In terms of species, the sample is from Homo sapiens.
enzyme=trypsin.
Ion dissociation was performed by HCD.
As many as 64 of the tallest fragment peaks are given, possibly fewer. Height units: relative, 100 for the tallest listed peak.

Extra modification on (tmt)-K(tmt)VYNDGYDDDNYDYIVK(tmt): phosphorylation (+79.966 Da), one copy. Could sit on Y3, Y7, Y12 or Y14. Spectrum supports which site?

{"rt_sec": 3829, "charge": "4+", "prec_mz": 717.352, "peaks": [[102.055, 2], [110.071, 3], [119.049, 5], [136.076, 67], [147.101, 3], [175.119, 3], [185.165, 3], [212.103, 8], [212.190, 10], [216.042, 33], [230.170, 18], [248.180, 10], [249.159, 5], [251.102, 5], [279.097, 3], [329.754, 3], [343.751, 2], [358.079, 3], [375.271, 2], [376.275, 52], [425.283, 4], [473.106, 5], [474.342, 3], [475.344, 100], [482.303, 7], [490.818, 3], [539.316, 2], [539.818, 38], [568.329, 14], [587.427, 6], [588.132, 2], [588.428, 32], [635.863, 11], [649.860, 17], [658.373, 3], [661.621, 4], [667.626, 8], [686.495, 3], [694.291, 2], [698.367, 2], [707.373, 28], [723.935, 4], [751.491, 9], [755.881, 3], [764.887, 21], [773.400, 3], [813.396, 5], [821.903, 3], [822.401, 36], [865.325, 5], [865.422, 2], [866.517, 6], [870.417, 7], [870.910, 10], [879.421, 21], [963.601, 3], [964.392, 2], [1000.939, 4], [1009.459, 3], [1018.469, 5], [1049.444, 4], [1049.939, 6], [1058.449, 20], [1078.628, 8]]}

The modification must be on Y12, not on Y14, to fit y4 at 751.491, y5 at 866.517 and b13^2+ at 1058.449. The observation of b8^2+ at 707.373, b9^2+ at 764.887 and b10^2+ at 822.401 is consistent with Y12 and inconsistent with Y7. The ion evidence from b5^2+ at 539.818, b8^2+ at 707.373 and b10^2+ at 822.401 matches a modified Y12 and not a modification on Y3. The modified residue is Y12: (tmt)-K(tmt)VYNDGYDDDNY(ph)DYIVK(tmt).

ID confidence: confident, 99%
Annotation: y1 376.28, y2 475.34, y3 588.43, y4 751.49, y5 866.52, b1 587.43, b2 686.50, b2^2+ 343.75, b3^2+ 425.28, b4 963.60, b4^2+ 482.30, b5 1078.63, b5^2+ 539.82, b6^2+ 568.33, b7^2+ 649.86, b8^2+ 707.37, b9^2+ 764.89, b10^2+ 822.40, b11^2+ 879.42, b12^2+ 1000.94, b13^2+ 1058.45, b8-18^2+ 698.37, b9-18^2+ 755.88, b10-18^2+ 813.40, b11-18^2+ 870.42, b11-17^2+ 870.91, b13-18^2+ 1049.44, b13-17^2+ 1049.94, internal YD-28 251.10, internal YD 279.10, internal NY(ph) 358.08, internal DNY(ph) 473.11, internal DDNY(ph) 588.13, Imm-Y 136.08, Imm-Y(ph) 216.04, tag ion 230.17